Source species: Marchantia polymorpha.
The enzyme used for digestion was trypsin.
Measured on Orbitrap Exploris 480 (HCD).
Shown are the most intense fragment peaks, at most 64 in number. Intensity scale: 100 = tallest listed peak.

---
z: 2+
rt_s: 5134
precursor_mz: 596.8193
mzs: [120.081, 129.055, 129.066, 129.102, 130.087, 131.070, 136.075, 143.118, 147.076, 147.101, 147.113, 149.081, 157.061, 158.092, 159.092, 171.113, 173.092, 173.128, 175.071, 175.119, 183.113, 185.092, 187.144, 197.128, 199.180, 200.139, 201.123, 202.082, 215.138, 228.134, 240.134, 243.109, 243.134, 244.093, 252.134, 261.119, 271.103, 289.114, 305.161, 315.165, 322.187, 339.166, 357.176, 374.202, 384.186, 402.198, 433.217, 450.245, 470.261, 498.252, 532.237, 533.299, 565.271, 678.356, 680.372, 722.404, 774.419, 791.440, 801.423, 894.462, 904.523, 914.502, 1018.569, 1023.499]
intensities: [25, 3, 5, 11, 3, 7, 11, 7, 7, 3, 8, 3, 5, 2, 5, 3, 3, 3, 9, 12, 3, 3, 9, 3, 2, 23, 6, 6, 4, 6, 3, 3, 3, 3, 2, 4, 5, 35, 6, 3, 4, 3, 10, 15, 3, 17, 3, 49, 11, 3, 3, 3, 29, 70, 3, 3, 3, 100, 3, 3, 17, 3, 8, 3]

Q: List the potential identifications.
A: SSNILLDGAFR
ID confidence: 99%

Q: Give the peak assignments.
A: 791.440 -> y7; 678.356 -> y6; 450.245 -> y4; 289.114 -> b3; 565.271 -> y5; 120.081 -> Imm-F; 200.139 -> int NI-CO; 402.198 -> b4; 904.523 -> y8; 374.202 -> a4; 175.119 -> y1; 357.176 -> int LDGA; 175.071 -> b2; 1018.569 -> y9; 147.076 -> a2; 228.134 -> int NI; 305.161 -> y2-NH3; 202.082 -> int SN; 271.103 -> b3-H2O; 157.061 -> b2-H2O; 129.066 -> int GA; 261.119 -> a3; 322.187 -> y2; 244.093 -> int DGA; 384.186 -> b4-H2O; 774.419 -> y7-NH3; 315.165 -> int SNI; 433.217 -> y4-NH3; 498.252 -> b5-NH3; 158.092 -> y1-NH3

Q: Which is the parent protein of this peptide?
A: Uncharacterized protein (AXG93_4876s1090, A0A176WC36), residues 493 to 503.

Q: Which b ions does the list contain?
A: b2, b3 and b4.